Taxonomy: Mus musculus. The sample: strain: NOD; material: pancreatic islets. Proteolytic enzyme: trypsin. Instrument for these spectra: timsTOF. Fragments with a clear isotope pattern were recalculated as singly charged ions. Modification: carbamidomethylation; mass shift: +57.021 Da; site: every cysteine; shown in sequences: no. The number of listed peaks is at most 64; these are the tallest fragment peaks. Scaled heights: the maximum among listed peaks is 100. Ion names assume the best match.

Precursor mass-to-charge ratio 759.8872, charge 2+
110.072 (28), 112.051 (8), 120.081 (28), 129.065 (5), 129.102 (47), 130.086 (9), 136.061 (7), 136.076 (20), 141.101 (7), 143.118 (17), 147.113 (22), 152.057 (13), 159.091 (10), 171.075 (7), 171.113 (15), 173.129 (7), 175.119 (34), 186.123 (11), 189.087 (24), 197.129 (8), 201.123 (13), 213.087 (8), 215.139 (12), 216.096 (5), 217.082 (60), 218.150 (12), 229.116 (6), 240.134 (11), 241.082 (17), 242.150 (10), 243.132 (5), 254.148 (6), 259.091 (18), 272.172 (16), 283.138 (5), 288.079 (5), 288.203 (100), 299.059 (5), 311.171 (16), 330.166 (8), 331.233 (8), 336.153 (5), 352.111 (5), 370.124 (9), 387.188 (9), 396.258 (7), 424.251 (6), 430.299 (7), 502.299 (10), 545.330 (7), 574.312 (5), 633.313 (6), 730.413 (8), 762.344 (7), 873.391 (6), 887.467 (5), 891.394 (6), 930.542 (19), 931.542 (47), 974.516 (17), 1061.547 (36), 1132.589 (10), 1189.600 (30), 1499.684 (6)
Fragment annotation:
147.113: y1+
218.150: y2+
331.233: y3+
430.299: y4+
545.330: y5+
974.516: y9+
1061.547: y10+
1132.589: y11+
1189.600: y12+
217.082: b2+
330.166: b3+
387.188: b4+
129.102: y1-H2O+
130.086: y1-NH3+
201.123: y2-NH3+
189.087: a2+
216.096: internal-GAS
242.150: internal-LGA
Suggested sequence: SELGASSENVDVIAK
Assignment confidence: firm
Theoretical neutral mass: 1517.7573 Da
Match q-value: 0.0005
Source protein: Nondiscriminating glutamyl-tRNA synthetase EARS2, mitochondrial (Ears2, Q9CXJ1)
Location: 433-447
Organism: Mus musculus
Neutral mass: 1517.760 Da